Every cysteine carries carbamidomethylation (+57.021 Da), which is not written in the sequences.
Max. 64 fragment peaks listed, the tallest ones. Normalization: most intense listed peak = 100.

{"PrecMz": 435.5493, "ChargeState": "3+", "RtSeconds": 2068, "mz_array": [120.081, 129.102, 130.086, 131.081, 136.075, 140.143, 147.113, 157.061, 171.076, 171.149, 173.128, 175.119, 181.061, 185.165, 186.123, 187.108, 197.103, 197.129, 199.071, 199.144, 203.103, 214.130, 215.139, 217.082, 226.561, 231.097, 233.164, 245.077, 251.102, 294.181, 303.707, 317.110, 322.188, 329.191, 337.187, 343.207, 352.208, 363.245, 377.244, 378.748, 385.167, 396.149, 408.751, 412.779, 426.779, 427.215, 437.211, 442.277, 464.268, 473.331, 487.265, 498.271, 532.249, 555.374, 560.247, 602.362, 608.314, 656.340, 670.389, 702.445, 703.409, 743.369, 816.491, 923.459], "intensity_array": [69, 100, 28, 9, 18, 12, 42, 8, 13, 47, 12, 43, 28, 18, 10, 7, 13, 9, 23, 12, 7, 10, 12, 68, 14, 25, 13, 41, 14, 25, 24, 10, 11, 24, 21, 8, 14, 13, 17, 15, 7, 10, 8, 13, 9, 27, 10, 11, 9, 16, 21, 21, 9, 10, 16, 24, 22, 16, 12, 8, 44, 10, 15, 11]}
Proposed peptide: DEDELTEIRGK
Certainty: 99%
Modified residues: none; Theoretical neutral mass: 1303.6256 Da; Precursor mass error: +0.4 ppm; Explained intensity: 33%; Bond coverage: 5 of 10; Precursor neutral mass: 1303.626 Da; Cleavage: one end was not made by the enzyme
Peak assignments:
147.11	y1
602.36	y5
703.41	y6
352.21	y6++
816.49	y7
408.75	y7++
245.08	b2
129.10	y1-H2O
130.09	y1-NH3
186.12	y2-H2O
187.11	y2-NH3
343.21	y3-NH3
464.27	y8-H2O++
217.08	a2

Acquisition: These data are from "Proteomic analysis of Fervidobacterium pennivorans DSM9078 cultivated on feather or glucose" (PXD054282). The material is from Fervidobacterium pennivorans DSM 9078. Experimental condition: strain: DSM 9078; genome: CP003260. The peptides come from proteins digested with trypsin. Source instrument: Orbitrap Exploris 480.